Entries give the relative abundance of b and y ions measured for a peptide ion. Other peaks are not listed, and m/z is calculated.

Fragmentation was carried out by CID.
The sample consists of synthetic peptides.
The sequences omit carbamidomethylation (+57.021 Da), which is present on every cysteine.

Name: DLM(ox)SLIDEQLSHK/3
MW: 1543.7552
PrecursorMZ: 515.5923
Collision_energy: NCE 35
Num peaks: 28
147.113 1 y1
186.106 1 y3^2+
229.118 7 b2
284.172 1 y2
306.677 1 y5^2+
371.198 2 y6^2+
371.204 2 y3
376.154 4 b3
428.712 3 y7^2+
463.186 1 b4
484.288 2 y4
485.254 8 y8^2+
541.796 6 y9^2+
576.270 3 b5
585.312 66 y10^2+
612.346 1 y5
658.829 100 y11^2+
689.354 1 b6
715.371 1 y12^2+
741.389 1 y6
804.381 1 b7
856.416 1 y7
933.423 1 b8
969.500 1 y8
1061.482 1 b9
1082.584 1 y9
1169.616 1 y10
1174.566 1 b10

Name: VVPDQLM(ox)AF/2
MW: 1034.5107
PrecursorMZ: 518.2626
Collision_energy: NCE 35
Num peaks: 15
166.086 83 y1
199.144 11 b2
237.123 22 y2
296.197 3 b3
384.159 17 y3
411.224 10 b4
497.243 49 y4
539.282 14 b5
625.301 4 y5
652.366 16 b6
740.328 13 y6
799.402 27 b7
837.381 23 y7
870.439 100 b8
936.450 2 y8

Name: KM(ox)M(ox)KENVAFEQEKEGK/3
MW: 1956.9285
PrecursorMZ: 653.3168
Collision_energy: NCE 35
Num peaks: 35
204.134 7 y2
212.090 7 b3^2+
276.138 3 b2
333.177 6 y3
397.680 5 b6^2+
423.173 5 b3
424.211 13 y7^2+
447.215 13 b7^2+
461.272 16 y4
482.733 33 b8^2+
497.746 25 y8^2+
533.264 19 y9^2+
551.268 7 b4
556.267 19 b9^2+
590.314 32 y5
620.789 100 b10^2+
639.820 18 y11^2+
680.311 3 b5
684.818 6 b11^2+
704.341 9 y12^2+
718.373 19 y6
749.339 22 b12^2+
768.389 12 y13^2+
794.354 7 b6
813.387 25 b13^2+
841.906 27 y14^2+
847.416 39 y7
877.908 91 b14^2+
893.422 4 b7
906.419 45 b15^2+
915.424 89 y15^2+
964.459 11 b8
994.484 56 y8
1065.521 28 y9
1164.589 1 y10

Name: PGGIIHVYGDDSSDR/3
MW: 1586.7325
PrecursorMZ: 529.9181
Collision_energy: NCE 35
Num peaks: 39
155.081 2 b2
175.119 10 y1
189.093 1 y3^2+
212.103 4 b3
288.169 100 b6^2+
290.122 6 y5^2+
290.146 6 y2
325.187 19 b4
337.703 59 b7^2+
347.636 1 y6^2+
376.146 1 y7^2+
377.178 4 y3
419.235 21 b8^2+
438.271 26 b5
447.745 3 b9^2+
457.678 10 y8^2+
464.210 32 y4
505.259 21 b10^2+
507.212 20 y9^2+
562.772 20 b11^2+
575.330 55 b6
575.742 55 y10^2+
579.237 14 y5
606.288 2 b12^2+
632.284 13 y11^2+
649.804 1 b13^2+
674.398 16 b7
694.264 15 y6
717.336 34 y13^2+
745.847 95 y14^2+
751.285 62 y7
837.462 2 b8
894.483 1 b9
914.349 77 y8
1009.510 1 b10
1013.417 15 y9
1124.537 1 b11
1150.476 2 y10
1263.560 1 y11

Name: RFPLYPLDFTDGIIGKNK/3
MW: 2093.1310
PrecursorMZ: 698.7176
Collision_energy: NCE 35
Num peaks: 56
201.118 1 b3^2+
261.156 8 y2
280.182 1 y5^2+
304.177 2 b2
336.724 1 y6^2+
339.192 3 b5^2+
365.235 25 y7^2+
387.719 7 b6^2+
389.251 3 y3
401.230 1 b3
422.748 4 y8^2+
444.261 2 b7^2+
446.272 24 y4
473.272 9 y9^2+
501.774 4 b8^2+
514.314 20 b4
546.806 20 y10^2+
559.356 34 y5
575.308 10 b9^2+
604.320 9 y11^2+
625.832 9 b10^2+
660.862 3 y12^2+
672.440 9 y6
677.377 100 b5
683.346 6 b11^2+
709.388 8 y13^2+
711.856 14 b12^2+
729.462 25 y7
768.398 13 b13^2+
774.430 1 b6
790.920 6 y14^2+
824.940 6 b14^2+
844.489 29 y8
847.462 3 y15^2+
853.451 2 b15^2+
887.514 15 b7
895.988 3 y16^2+
917.499 4 b16^2+
945.536 24 y9
969.522 6 y17^2+
974.520 10 b17^2+
1002.541 37 b8
1092.605 11 y10
1149.609 9 b9
1207.632 13 y11
1250.657 3 b10
1320.716 2 y12
1365.684 11 b11
1417.769 3 y13
1422.705 6 b12
1535.789 3 b13
1580.832 1 y14
1648.873 1 b14
1693.916 1 y15
1705.895 1 b15
1833.990 1 b16

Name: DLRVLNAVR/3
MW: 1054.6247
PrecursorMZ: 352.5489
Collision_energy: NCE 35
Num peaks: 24
173.116 2 y3^2+
175.119 13 y1
193.113 3 b3^2+
229.118 12 b2
230.137 15 y4^2+
242.648 6 b4^2+
274.187 60 y2
286.679 11 y5^2+
299.190 28 b5^2+
336.214 7 y6^2+
345.224 41 y3
356.211 1 b6^2+
385.219 9 b3
391.730 9 b7^2+
414.264 77 y7^2+
441.264 2 b8^2+
459.267 100 y4
470.806 13 y8^2+
484.288 31 b4
572.352 4 y5
597.372 14 b5
671.420 1 y6
711.415 2 b6
782.452 1 b7